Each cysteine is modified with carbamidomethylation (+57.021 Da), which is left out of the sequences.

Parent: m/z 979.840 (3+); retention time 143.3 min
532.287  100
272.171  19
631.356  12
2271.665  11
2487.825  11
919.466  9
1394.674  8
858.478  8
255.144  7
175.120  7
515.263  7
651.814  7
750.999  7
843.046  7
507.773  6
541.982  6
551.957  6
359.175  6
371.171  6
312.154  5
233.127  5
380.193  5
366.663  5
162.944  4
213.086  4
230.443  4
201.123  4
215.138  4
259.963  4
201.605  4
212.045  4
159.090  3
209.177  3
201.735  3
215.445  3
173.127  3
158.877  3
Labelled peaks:
mz,ion
175.120,y1 +R
272.171,y2 +P
532.287,y4 +PY
631.356,y5 +V
858.478,y7 +NL
919.466,b9
255.144,y2-NH3
515.263,y4-NH3
507.773,b10-H2O++
173.127,int(SL-CO)
201.123,int(SL)
215.138,int(LT)
Possible identities: {"TASLRFDGALNVDLTEFQTNLVPYPR": 0.60, "something else": 0.40}
Precursor neutral mass: 2936.498 Da

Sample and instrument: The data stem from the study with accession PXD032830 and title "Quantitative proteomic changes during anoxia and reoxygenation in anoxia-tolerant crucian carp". Tissue lysis, acetone precipitation, reduction and alkylation, trypsin digestion, ZipTip C18 cleanup; nano-LC on a 50 cm PepMap C18 column with a Q Exactive, data-dependent top-10 HCD, label-free quantification. Protease: trypsin. Note that the instrument was Q Exactive.